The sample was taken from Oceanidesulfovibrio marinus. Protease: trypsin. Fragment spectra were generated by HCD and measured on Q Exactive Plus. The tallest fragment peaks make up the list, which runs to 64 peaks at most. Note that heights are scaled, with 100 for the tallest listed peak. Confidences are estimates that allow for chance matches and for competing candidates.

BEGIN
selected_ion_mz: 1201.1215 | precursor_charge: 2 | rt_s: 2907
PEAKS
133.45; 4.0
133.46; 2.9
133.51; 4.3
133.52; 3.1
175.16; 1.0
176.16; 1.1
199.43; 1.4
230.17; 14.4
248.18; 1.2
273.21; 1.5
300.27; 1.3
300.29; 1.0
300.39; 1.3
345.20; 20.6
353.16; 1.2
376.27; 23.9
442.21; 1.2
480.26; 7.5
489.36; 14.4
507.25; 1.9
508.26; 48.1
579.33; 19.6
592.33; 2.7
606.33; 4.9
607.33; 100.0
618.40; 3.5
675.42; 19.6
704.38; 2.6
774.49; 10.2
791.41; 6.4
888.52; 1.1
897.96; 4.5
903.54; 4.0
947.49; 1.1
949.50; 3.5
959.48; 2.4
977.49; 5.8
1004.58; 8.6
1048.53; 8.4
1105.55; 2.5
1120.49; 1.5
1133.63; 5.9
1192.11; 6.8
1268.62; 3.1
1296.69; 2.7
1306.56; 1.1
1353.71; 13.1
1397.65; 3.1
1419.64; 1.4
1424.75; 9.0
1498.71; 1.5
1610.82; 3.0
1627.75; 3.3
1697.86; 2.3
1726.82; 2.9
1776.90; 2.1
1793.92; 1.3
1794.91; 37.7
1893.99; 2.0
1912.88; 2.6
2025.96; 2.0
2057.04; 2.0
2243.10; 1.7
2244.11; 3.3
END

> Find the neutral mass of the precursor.
Applying (m/z − 1.00728) × 2 yields 2400.228 Da.

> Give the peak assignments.
y(1) = 376.27; y(2) = 489.36; y(3) = 618.40; y(4) = 675.42; y(5) = 774.49; y(6) = 903.54; y(7) = 1004.58; y(8) = 1133.63; y(9) = 1296.69; y(10) = 1353.71; y(11) = 1424.75; y(12) = 1610.82; y(13) = 1697.86; y(14) = 1794.91; y(14)++ = 897.96; y(15) = 1893.99; y(15)++ = 947.49; y(16) = 2057.04; b(1) = 345.20; b(2) = 508.26; b(3) = 607.33; b(4) = 704.38; b(5) = 791.41; b(6) = 977.49; b(7) = 1048.53; b(8) = 1105.55; b(9) = 1268.62; b(10) = 1397.65; b(11) = 1498.71; b(12) = 1627.75; b(13) = 1726.82; b(15) = 1912.88; b(16) = 2025.96; y(14)-H2O = 1776.90; b(6)-H2O = 959.48; a(2) = 480.26; a(3) = 579.33; a(6) = 949.50; parent-H2O++ = 1192.11; internal PSWA = 442.21; intact tag = 230.17

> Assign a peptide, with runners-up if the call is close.
[TMT6plex]-DYVPSWAGYETEVGEIK[TMT6plex] [confident, 99%]

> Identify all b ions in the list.
b1, b2, b3, b4, b5, b6, b7, b8, b9, b10, b11, b12, b13, b15 and b16.

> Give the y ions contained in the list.
y1, y2, y3, y4, y5, y6, y7, y8, y9, y10, y11, y12, y13, y14, y15 and y16.

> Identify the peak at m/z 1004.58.
m/z 1004.58 is y(7): the last 7 residues (TEVGEIK), charge 1+.